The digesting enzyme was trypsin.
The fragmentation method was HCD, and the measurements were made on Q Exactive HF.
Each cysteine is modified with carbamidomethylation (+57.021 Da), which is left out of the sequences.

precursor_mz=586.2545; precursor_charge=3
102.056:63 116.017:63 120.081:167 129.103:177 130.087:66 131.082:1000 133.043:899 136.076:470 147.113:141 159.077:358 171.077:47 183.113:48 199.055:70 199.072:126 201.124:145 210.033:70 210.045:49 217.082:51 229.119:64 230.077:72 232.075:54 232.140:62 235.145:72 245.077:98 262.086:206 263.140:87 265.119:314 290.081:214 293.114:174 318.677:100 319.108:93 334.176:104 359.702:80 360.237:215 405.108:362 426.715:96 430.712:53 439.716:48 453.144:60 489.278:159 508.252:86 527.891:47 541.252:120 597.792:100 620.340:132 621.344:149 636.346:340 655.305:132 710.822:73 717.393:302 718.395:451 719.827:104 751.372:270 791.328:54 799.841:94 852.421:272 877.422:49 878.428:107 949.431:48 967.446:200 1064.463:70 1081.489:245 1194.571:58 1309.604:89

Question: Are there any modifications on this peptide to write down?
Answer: None to report.

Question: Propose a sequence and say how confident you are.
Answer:
* SACEDLNDTDFEGRK	near certain

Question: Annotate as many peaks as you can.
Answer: 102.06 is imm E, 120.08 is imm F, 129.10 is y1-18, 130.09 is y1-17, 131.08 is a2, 133.04 is imm C(cam), 147.11 is y1, 159.08 is b2, 199.07 is internal DT-18, 201.12 is internal DL-28, 217.08 is internal DT, 229.12 is internal DL, 230.08 is internal ND, 232.08 is internal AC, 245.08 is internal ED, 262.09 is internal CE-28, 290.08 is internal CE, 318.68 is y5^2, 319.11 is b3, 360.24 is y3, 405.11 is internal CED, 426.72 is y7^2, 489.28 is y4, 541.25 is y9^2, 597.79 is y10^2, 636.35 is y5, 655.31 is y11^2, 710.82 is y12-18^2, 719.83 is y12^2, 751.37 is y6, 791.33 is y13-17^2, 799.84 is y13^2, 852.42 is y7, 949.43 is y8-18, 967.45 is y8, 1064.46 is y9-17, 1081.49 is y9, 1194.57 is y10, 1309.60 is y11